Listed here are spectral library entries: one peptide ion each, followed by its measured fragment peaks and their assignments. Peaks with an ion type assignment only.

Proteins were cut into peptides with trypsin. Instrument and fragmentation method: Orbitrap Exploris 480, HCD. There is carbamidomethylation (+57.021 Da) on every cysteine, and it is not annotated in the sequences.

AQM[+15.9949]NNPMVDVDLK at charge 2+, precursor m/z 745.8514
* 129.1023 = 936 (y1-H2O+)
* 130.0867 = 210 (y1-NH3+)
* 147.1127 = 477 (y1+)
* 183.0760 = 275 (b2-NH3+)
* 200.1026 = 667 (b2+)
* 260.1962 = 340 (y2+)
* 375.2267 = 224 (y3+)
* 376.1266 = 135 (int. M[+15.9949]NN)
* 474.3010 = 269 (y4+)
* 575.2262 = 134 (b5+)
* 589.3218 = 406 (y5+)
* 688.3960 = 200 (y6+)
* 916.4792 = 999 (y8+)
* 1030.5239 = 141 (y9+)
* 1031.5292 = 142 (y9+ isotope)
* 1144.5635 = 232 (y10+)
* 1291.6082 = 270 (y11+)
Confidence in the match: 0.99